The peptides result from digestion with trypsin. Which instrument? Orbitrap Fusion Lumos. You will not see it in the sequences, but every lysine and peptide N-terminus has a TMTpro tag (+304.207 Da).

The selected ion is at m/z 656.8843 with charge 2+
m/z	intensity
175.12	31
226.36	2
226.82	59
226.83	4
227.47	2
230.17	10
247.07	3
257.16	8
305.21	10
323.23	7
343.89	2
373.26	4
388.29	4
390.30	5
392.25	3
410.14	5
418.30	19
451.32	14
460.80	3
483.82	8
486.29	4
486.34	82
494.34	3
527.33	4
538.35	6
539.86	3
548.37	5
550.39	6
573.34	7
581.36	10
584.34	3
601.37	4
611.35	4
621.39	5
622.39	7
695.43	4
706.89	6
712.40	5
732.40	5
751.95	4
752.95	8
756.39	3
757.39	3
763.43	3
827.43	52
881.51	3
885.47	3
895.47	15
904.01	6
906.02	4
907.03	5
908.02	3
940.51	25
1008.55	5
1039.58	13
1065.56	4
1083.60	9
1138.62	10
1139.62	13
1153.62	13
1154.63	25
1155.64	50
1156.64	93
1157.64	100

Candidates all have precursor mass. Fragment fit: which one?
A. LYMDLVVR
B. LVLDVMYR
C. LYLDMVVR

A, that is, LYMDLVVR.

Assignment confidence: very strong, 99%
Annotated peaks:
175.12  y1
257.16  y2-NH3
305.21  tag ion
373.26  y3
390.30  a1
410.14  int YMD
418.30  b1
486.34  y4
581.36  b2
584.34  y5-NH3
601.37  y5
712.40  b3
732.40  y6
827.43  b4
895.47  y7
940.51  b5
1039.58  b6